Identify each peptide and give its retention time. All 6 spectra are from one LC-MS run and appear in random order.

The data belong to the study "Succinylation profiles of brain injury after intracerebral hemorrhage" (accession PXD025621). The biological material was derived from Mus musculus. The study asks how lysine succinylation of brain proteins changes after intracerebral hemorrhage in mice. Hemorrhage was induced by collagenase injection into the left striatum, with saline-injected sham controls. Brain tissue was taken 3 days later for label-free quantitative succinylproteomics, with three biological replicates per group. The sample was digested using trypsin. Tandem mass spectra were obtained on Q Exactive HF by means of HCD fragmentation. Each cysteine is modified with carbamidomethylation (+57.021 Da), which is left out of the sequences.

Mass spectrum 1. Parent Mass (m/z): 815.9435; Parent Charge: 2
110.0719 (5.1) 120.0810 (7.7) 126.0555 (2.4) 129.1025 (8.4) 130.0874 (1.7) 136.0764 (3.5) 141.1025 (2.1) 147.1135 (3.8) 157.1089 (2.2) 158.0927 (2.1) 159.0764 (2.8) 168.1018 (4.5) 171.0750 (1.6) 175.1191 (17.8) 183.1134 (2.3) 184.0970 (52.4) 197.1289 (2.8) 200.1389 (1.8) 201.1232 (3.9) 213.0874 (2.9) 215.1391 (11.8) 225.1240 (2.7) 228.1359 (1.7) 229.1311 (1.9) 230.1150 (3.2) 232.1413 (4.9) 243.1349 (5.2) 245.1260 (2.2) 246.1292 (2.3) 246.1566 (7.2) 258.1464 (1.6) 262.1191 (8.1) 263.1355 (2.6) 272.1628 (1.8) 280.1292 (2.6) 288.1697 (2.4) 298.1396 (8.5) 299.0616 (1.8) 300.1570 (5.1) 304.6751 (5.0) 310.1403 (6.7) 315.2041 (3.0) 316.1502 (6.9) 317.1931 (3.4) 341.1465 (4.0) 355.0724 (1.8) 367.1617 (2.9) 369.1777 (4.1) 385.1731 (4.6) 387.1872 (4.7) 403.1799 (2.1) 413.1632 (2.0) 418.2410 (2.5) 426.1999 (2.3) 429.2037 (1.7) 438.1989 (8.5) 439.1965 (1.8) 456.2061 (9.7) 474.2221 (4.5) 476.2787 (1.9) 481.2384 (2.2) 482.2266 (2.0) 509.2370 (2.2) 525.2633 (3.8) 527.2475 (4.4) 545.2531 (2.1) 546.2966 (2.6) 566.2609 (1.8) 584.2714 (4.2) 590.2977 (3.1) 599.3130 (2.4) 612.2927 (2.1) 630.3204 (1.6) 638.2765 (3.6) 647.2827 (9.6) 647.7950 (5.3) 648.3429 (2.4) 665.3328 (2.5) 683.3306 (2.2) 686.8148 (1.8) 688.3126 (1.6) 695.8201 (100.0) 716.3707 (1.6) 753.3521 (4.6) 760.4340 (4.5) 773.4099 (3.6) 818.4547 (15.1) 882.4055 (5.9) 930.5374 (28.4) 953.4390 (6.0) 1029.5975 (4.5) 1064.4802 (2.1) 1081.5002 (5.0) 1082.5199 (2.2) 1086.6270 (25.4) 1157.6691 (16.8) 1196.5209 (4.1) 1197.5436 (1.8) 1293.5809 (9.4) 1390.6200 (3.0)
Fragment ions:
mz,ion
157.1089,y1-H2O
158.0927,y1-NH3
159.0764,b2
175.1191,y1
228.1359,AGV internal
229.1311,y2-NH3
246.1566,y2
272.1628,GLT internal
317.1931,y3
369.1777,SK(+100.02)A-H2O internal
385.1731,SSK(+100.02)-H2O internal
387.1872,SK(+100.02)A internal
403.1799,SSK(+100.02) internal
418.2410,y4
456.2061,b4-H2O
474.2221,b4
527.2475,b5-H2O
545.2531,b5
546.2966,y5
584.2714,b6-H2O
630.3204,y6-NH3
683.3306,b7-H2O
760.4340,y7
930.5374,y9
1029.5975,y10
1086.6270,y11
1157.6691,y12
Possible peptides: {"ASSK(+100.02)AGVIGLTQTAAR": 0.85}
Eluted at 24.8 min

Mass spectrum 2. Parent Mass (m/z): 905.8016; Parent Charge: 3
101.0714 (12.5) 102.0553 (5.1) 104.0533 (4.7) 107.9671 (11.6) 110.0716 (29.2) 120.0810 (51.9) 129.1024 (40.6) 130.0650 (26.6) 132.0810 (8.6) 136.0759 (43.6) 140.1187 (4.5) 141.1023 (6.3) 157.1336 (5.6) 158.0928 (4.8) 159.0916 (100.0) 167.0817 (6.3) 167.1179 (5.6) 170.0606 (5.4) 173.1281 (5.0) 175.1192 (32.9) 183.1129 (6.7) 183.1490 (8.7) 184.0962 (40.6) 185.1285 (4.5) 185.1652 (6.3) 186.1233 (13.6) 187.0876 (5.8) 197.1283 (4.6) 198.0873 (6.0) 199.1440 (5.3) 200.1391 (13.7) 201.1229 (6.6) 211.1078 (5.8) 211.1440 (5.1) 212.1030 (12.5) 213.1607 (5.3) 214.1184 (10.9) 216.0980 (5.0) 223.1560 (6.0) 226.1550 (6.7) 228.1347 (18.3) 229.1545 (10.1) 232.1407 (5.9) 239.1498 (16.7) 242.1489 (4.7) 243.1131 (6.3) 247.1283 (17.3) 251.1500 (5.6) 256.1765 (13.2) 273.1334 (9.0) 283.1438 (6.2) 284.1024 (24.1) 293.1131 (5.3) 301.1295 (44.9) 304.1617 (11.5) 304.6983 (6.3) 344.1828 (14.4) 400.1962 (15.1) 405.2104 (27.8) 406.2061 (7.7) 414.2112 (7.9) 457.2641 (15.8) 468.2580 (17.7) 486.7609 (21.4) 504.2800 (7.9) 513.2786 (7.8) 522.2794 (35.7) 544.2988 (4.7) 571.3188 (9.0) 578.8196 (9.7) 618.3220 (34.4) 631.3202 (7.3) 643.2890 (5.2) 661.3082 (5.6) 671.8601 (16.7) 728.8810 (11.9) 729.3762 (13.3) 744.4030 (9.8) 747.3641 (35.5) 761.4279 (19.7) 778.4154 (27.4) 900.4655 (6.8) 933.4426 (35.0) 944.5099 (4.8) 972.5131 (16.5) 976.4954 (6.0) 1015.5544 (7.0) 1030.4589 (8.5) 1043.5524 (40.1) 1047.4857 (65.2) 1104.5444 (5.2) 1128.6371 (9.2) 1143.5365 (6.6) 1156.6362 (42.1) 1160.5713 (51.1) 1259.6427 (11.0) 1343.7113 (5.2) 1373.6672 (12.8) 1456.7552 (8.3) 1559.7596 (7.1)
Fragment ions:
mz,ion
102.0553,imm(E)
120.0810,b2-NH3²⁺
136.0759,imm(Y)
157.1336,AI-CO internal
158.0928,y1-NH3
159.0916,imm(W)
173.1281,VT-CO internal
175.1192,y1
183.1129,VT-H2O internal
185.1285,AI internal
185.1652,VI-CO internal
186.1233,NV-CO internal
200.1391,IN-CO internal
201.1229,VT internal
213.1607,VI internal
214.1184,NV internal
228.1347,IN internal
239.1498,b2-NH3
256.1765,b2
273.1334,WN-CO internal
301.1295,WN internal
304.1617,y2
400.1962,WNV internal
405.2104,y3
414.2112,IWN internal
468.2580,b4
486.7609,b7²⁺
504.2800,y4
513.2786,b8-H2O²⁺
522.2794,b8²⁺
578.8196,b9²⁺
618.3220,y5
631.3202,b5
671.8601,b10²⁺
728.8810,b11²⁺
729.3762,b11²⁺ isotope
744.4030,b6
747.3641,y6
778.4154,b12²⁺
933.4426,y7
972.5131,b7
1015.5544,a8
1030.4589,y8-NH3
1043.5524,b8
1047.4857,y8
1128.6371,a9
1143.5365,y9-NH3
1156.6362,b9
1160.5713,y9
1259.6427,y10
1456.7552,b11
1559.7596,y12
Possible peptides: {"VRPDYLK(+100.02)AIWNVINWENVTER": 0.90}
Eluted at 51.6 min

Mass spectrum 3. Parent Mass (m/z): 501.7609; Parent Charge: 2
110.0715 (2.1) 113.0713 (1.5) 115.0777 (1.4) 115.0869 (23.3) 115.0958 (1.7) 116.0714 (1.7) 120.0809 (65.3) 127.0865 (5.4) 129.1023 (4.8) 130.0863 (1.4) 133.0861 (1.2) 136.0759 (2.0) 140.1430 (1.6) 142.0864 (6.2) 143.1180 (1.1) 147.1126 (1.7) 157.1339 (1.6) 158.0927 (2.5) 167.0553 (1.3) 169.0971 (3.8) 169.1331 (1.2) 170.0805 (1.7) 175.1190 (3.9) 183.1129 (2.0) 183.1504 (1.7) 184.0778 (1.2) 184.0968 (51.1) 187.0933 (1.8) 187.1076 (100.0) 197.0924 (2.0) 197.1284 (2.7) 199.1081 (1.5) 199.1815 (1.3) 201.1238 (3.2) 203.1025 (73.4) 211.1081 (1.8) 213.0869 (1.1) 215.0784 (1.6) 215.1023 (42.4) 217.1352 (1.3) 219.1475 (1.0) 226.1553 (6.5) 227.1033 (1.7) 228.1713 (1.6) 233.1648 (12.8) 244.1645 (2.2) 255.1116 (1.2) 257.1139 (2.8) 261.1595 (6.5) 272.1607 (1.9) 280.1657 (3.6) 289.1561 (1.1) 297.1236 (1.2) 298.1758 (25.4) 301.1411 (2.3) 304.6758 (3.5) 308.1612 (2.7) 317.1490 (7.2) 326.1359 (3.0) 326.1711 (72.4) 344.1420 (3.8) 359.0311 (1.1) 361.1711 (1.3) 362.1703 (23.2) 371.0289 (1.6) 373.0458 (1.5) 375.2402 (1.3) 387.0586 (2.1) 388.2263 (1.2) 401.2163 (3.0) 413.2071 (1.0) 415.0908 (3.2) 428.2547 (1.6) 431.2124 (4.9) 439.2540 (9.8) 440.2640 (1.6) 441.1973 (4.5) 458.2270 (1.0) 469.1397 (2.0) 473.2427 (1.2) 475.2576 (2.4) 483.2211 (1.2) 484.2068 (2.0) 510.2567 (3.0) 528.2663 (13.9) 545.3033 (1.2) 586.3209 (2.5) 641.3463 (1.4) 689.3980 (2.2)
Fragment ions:
mz,ion
120.0809,imm(F)
187.1076,a2
197.0924,b2-H2O
203.1025,y2
215.1023,b2
233.1648,FL-CO internal
261.1595,FL internal
298.1758,PK(+100.02)-CO internal
326.1711,PK(+100.02) internal
362.1703,b3
413.2071,y3-H2O
431.2124,y3
439.2540,LPK(+100.02) internal
475.2576,b4
510.2567,y4-H2O
528.2663,y4
586.3209,FLPK(+100.02) internal
641.3463,y5
Possible peptides: {"DVFLPK(+100.02)PS": 0.90}
Eluted at 34.5 min

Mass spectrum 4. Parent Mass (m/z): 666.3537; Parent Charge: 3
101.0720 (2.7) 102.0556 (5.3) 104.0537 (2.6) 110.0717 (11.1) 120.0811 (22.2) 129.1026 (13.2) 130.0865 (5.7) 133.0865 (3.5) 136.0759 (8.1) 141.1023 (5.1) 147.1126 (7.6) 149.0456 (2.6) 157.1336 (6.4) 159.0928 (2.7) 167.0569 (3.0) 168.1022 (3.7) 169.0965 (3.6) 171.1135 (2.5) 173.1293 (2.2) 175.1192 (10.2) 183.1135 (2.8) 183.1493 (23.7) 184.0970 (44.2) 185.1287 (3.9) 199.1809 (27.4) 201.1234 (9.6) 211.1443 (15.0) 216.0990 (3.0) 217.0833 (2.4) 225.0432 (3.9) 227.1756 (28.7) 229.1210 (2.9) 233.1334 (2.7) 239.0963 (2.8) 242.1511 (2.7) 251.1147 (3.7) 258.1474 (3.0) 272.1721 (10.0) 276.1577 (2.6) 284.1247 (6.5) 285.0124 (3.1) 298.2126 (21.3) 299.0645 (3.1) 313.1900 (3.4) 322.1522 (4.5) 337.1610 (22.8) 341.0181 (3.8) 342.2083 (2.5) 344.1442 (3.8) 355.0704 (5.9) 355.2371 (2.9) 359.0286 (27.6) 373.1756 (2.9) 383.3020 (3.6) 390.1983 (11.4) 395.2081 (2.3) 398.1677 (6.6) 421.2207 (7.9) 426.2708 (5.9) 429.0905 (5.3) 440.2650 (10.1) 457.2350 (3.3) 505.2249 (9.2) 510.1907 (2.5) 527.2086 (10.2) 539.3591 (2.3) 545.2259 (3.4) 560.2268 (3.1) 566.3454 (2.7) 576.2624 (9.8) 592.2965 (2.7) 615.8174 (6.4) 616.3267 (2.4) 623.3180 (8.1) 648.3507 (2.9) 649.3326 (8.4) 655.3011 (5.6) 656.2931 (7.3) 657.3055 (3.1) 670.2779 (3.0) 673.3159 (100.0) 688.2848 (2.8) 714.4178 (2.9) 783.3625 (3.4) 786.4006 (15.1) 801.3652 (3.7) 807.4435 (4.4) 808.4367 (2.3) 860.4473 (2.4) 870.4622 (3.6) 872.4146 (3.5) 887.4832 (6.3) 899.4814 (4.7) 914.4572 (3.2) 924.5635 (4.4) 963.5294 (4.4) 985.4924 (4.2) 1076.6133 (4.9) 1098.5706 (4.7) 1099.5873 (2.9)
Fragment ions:
mz,ion
102.0556,imm(E)
129.1026,y1-H2O
130.0865,y1-NH3
147.1126,y1
199.1809,a2
216.0990,GAS internal
227.1756,b2
242.1511,AIG internal
258.1474,y2-H2O
276.1577,y2
284.1247,PAD internal
298.2126,b3
313.1900,AIGA internal
337.1610,y6²⁺
355.2371,LAIG internal
373.1756,y3-NH3
390.1983,y3
398.1677,PADN internal
505.2249,y4
527.2086,PADNE internal
539.3591,b6
576.2624,y5
655.3011,y6-H2O
656.2931,y6-NH3
673.3159,y6
786.4006,y7
870.4622,b9
899.4814,y8
1098.5706,b10
Possible peptides: {"ILAIGASEDK(+100.02)LIPADNEK": 0.90}
Eluted at 34.8 min

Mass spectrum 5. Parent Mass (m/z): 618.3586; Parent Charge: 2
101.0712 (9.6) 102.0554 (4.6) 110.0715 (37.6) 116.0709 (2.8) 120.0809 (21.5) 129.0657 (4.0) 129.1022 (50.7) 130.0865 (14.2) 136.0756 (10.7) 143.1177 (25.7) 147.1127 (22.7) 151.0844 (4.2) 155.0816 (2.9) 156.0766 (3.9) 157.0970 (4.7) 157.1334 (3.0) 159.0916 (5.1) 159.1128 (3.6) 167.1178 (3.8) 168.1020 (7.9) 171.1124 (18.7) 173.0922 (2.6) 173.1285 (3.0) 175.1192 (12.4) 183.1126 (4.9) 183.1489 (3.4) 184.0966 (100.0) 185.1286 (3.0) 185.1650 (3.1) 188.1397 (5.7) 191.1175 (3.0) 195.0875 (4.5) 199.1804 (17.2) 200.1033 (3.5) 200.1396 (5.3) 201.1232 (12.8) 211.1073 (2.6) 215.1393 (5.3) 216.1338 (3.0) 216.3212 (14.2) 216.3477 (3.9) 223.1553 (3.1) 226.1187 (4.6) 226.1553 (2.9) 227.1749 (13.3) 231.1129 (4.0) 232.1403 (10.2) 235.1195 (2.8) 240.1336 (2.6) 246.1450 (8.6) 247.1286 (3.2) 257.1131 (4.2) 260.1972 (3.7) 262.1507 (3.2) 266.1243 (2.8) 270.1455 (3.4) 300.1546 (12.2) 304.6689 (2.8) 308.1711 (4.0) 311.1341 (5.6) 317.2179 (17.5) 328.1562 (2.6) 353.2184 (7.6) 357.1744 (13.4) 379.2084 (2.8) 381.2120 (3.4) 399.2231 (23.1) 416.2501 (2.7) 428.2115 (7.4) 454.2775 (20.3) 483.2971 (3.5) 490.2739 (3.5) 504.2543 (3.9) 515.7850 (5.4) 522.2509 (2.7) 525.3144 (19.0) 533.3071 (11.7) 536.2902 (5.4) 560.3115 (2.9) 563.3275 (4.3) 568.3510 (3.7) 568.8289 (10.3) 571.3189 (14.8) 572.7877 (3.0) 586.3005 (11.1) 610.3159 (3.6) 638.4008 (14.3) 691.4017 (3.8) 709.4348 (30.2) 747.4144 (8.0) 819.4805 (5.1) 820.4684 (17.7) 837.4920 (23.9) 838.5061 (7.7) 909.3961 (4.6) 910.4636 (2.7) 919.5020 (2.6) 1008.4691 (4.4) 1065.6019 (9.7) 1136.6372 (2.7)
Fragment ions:
mz,ion
101.0712,imm(Q)
110.0715,imm(H)
129.1022,y1-H2O
130.0865,y1-NH3
143.1177,a2
147.1127,y1
171.1124,b2
260.1972,y2
266.1243,AHG internal
308.1711,HGL internal
317.2179,y3
379.2084,LAHG internal
381.2120,b3-H2O
399.2231,b3
428.2115,AK(+100.02)Q internal
454.2775,y4
525.3144,y5
533.3071,y9²⁺
560.3115,y10-NH3²⁺
568.8289,y10²⁺
638.4008,y6
709.4348,y7
820.4684,y8-NH3
837.4920,y8
919.5020,b8
1065.6019,y9
1136.6372,y10
Possible peptides: {"VAK(+100.02)QALAHGLK": 0.90}
Eluted at 19.7 min

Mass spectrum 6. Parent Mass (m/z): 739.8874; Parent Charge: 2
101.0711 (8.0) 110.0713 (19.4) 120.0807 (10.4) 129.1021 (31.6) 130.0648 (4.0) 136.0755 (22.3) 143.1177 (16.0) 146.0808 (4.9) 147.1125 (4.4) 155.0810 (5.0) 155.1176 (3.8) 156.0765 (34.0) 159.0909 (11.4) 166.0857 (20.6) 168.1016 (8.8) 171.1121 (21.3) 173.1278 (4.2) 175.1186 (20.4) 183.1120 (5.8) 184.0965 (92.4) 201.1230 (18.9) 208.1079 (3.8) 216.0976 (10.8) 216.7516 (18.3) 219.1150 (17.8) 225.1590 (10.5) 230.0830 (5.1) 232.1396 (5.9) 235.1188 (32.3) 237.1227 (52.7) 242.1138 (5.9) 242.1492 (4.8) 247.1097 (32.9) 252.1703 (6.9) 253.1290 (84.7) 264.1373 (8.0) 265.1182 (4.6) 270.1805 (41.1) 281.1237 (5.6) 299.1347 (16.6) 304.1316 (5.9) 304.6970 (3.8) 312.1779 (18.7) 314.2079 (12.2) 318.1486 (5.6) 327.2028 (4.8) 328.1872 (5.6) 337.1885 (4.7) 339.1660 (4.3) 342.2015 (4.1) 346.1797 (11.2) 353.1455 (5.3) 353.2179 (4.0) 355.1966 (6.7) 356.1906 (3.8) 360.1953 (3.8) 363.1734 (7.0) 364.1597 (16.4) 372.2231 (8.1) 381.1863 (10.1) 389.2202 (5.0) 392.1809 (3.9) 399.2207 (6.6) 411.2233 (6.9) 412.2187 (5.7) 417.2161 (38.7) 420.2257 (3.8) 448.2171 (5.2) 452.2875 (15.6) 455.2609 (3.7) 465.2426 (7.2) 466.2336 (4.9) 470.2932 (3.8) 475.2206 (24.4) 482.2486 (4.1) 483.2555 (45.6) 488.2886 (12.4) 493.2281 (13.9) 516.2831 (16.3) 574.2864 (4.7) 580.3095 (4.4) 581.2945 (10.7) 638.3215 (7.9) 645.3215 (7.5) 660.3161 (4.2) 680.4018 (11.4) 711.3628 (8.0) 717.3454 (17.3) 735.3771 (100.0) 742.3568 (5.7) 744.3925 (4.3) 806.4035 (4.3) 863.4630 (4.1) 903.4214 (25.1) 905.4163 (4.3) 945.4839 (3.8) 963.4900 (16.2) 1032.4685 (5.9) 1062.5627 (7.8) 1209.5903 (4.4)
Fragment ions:
mz,ion
101.0711,imm(Q)
110.0713,imm(H)
143.1177,a2
156.0765,y1
171.1121,b2
235.1188,y2-H2O
242.1138,PGS internal
252.1703,b3-H2O
253.1290,y2
270.1805,b3
346.1797,VM(+15.99)V internal
353.2179,b4-CH4SO
355.1966,PGSI internal
360.1953,LVM(+15.99) internal
363.1734,y3-H2O
364.1597,y3-NH3
381.1863,y3
389.2202,a4
412.2187,b7-H2O²⁺
417.2161,b4
452.2875,b5-CH4SO
475.2206,M(+15.99)VK(+100.02) internal
482.2486,y8²⁺
483.2555,PGSIQ internal
488.2886,a5
516.2831,b5
574.2864,VM(+15.99)VK(+100.02) internal
580.3095,PGSIQP internal
638.3215,y6
735.3771,y7
744.3925,b6
945.4839,y8-H2O
963.4900,y8
1062.5627,y9
1209.5903,y10
Possible peptides: {"GLVM(+15.99)VK(+100.02)PGSIQPH": 0.90}
Eluted at 25.8 min